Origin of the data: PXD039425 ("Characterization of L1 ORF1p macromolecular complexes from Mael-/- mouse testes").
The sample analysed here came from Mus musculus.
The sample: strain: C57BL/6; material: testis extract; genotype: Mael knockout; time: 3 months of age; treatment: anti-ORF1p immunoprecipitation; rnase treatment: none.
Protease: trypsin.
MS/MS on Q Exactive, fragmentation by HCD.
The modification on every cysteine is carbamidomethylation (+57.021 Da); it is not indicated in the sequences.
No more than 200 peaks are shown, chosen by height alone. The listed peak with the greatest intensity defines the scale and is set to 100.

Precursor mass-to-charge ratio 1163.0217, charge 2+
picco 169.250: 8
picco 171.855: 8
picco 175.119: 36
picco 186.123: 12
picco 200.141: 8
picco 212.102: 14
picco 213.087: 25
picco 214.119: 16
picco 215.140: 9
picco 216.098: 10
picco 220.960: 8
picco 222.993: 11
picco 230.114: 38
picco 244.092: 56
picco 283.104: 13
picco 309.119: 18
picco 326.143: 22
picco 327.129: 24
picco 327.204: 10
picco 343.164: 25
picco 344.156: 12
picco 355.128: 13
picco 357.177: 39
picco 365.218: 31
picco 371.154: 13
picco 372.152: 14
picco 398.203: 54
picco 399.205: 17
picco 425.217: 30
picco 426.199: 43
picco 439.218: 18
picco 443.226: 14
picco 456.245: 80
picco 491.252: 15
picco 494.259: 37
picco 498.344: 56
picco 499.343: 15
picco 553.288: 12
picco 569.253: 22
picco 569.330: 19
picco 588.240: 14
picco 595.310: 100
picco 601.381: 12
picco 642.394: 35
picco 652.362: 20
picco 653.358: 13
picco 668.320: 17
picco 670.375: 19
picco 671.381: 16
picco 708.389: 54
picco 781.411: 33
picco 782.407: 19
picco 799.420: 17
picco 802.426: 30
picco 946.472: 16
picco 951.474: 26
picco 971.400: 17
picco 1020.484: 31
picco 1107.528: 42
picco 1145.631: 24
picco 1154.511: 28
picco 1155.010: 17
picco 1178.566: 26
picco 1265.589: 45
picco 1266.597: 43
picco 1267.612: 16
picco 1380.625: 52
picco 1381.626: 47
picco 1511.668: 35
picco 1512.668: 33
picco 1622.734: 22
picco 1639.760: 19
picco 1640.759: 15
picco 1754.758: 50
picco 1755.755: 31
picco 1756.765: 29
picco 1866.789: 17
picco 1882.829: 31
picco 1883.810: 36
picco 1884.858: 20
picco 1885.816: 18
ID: QTNVQDQMDSASSMCGSPLIR - confident
Mods: only the fixed ones | Calculated mass: 2324.0195 Da | Precursor error: +4.0 ppm | Share of listed intensity explained: 48% | Bonds covered: 13 of 20 | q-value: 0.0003 | Protein match: Sorting nexin-16 (Snx16, Q8C080) | Protein's organism: Mus musculus | Observed mass: 2324.029 Da | Residues whose order the peaks leave open: Q1-T2, D6-Q7, S12-M14, G16-S17, P18-I20
Matched peaks: 175.119 [y1], 498.344 [y4], 642.394 [y6], 802.426 [y7], 1107.528 [y10], 1178.566 [y11], 1265.589 [y12], 1380.625 [y13], 1511.668 [y14], 1754.758 [y16], 230.114 [b2], 344.156 [b3], 443.226 [b4], 212.102 [b2-H2O], 213.087 [b2-NH3], 326.143 [b3-H2O], 327.129 [b3-NH3], 425.217 [b4-H2O], 426.199 [b4-NH3], 1154.511 [precursor-NH3 2+], 186.123 [internal-NV-CO], 214.119 [internal-NV], 216.098 [internal-TN], 244.092 [internal-QD], 343.164 [internal-VQD], 372.152 [internal-QDQ], 499.343 [y4 iso1], 1155.010 [precursor-NH3 2+ iso1], 1266.597 [y12 iso1], 1381.626 [y13 iso1], 1512.668 [y14 iso1], 1755.755 [y16 iso1], 1756.765 [y16 iso2]